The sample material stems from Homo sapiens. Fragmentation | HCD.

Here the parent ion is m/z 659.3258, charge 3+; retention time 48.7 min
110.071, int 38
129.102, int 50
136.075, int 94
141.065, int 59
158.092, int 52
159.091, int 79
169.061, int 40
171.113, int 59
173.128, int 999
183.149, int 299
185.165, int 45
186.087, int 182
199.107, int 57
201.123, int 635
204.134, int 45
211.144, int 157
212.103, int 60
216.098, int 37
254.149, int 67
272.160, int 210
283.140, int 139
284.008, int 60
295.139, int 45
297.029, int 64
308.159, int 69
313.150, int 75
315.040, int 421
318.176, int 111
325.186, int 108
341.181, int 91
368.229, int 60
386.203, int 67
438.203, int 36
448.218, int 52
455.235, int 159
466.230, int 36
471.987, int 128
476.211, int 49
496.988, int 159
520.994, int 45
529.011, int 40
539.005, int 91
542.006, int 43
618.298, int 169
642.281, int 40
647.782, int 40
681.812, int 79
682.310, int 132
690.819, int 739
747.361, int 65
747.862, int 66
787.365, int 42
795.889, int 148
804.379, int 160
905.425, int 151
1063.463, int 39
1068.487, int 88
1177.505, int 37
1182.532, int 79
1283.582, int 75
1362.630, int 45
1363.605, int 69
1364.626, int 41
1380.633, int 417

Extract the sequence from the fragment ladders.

The 3+ precursor ion, m/z 659.3258, has neutral mass 1974.956 Da.

From a start of water plus a proton (19.018), the y ions read from the C-terminal end:
y2 204.134: +185.116 = a gap, perhaps G + K
y3 318.176: +114.042 = N
y4 455.235: +137.059 = H
y5 618.298: +163.063 = Y
y6 804.379: +186.081 = W
y7 905.425: +101.046 = T
y8 1068.487: +163.062 = Y
y9 1182.532: +114.045 = N
y10 1283.582: +101.050 = T
y11 1380.633: +97.051 = P
MH+ minus the last y ion: 595.33 = residues left unassigned

b series | from N-terminus | start H+ (1.007):
b2 201.123: +200.116 = a gap, perhaps L/I + S, or T + V
b3 272.160: +71.037 = A
b4 386.203: +114.043 = N

Between the cleavages of b 386.203 and y 1380.633, by the precursor mass: 210.13 = a gap, perhaps L/I + P

So far the sequence reads [200.116]AN[210.13]PTNYTWYHN[185.116], with masses in place of the unread parts.

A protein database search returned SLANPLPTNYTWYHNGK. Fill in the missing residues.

200.116 = SL (calculated 200.116)
210.13 = PL (calculated 210.137)
185.116 = GK (calculated 185.116)
Calculated mass 1974.959 Da; observed 1974.956 Da.

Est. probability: 99%
Peak assignments: [(110.071, "H immonium"), (129.102, "y1-H2O"), (136.075, "Y immonium"), (158.092, "int(AN-CO)"), (159.091, "W immonium"), (171.113, "int(PT-CO)"), (173.128, "a2"), (183.149, "int(PL-CO)"), (186.087, "int(AN)"), (199.107, "int(PT)"), (201.123, "b2"), (204.134, "y2"), (211.144, "int(PL)"), (212.103, "int(NP)"), (216.098, "int(TN)"), (254.149, "b3-H2O"), (272.160, "b3"), (283.140, "int(ANP)"), (295.139, "int(PTN-H2O)"), (313.150, "int(PTN)"), (318.176, "y3"), (325.186, "int(NPL)"), (386.203, "b4"), (455.235, "y4"), (466.230, "b5-NH3"), (476.211, "int(PTNY)"), (618.298, "y5"), (681.812, "y11-H2O++"), (682.310, "y11-NH3++"), (690.819, "y11++"), (747.361, "y12++"), (747.862, "y12++ isotope"), (795.889, "y13++"), (804.379, "y6"), (905.425, "y7"), (1068.487, "y8"), (1182.532, "y9"), (1283.582, "y10"), (1362.630, "y11-H2O"), (1363.605, "y11-NH3"), (1380.633, "y11")]